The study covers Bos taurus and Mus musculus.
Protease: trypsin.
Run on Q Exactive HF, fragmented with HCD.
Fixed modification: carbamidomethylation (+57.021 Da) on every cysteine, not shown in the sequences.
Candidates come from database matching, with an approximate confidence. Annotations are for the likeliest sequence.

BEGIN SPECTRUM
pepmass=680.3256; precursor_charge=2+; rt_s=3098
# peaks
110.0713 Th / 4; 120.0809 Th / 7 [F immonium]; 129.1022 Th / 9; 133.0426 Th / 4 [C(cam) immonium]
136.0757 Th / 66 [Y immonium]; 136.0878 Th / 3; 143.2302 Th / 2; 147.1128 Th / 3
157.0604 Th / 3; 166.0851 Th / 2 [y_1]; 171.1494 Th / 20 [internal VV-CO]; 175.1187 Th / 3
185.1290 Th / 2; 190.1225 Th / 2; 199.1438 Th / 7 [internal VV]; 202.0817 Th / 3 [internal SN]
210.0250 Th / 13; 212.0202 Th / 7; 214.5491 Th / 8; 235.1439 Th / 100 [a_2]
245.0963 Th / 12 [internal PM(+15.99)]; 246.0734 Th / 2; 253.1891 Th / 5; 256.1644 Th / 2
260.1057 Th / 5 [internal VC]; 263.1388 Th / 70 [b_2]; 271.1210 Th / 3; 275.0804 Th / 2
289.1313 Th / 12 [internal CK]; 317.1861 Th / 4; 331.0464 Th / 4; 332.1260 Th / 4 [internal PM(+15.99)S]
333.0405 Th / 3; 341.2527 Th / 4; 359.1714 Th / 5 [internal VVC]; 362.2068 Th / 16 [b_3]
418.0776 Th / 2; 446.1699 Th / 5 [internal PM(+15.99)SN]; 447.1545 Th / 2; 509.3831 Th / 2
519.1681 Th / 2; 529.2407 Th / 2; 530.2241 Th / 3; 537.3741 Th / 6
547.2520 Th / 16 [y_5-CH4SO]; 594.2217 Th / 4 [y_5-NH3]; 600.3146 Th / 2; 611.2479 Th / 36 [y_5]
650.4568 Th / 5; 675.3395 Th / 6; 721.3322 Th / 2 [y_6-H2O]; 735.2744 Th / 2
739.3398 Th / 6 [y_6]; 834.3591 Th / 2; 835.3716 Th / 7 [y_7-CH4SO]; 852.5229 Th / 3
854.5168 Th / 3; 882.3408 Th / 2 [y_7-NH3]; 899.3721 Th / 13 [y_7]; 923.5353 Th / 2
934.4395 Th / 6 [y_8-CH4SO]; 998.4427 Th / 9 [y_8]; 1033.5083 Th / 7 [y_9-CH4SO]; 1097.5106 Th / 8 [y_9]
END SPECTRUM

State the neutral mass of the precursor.
The expression (m/z − 1.00728) × 2 evaluates to 1358.637 Da.

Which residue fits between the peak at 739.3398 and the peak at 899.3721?
gap=160.0323; residue=cysteine (C) with carbamidomethylation; residue mass=160.0306

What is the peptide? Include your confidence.
YVVVCKPM(+15.99)SNF, probability 95%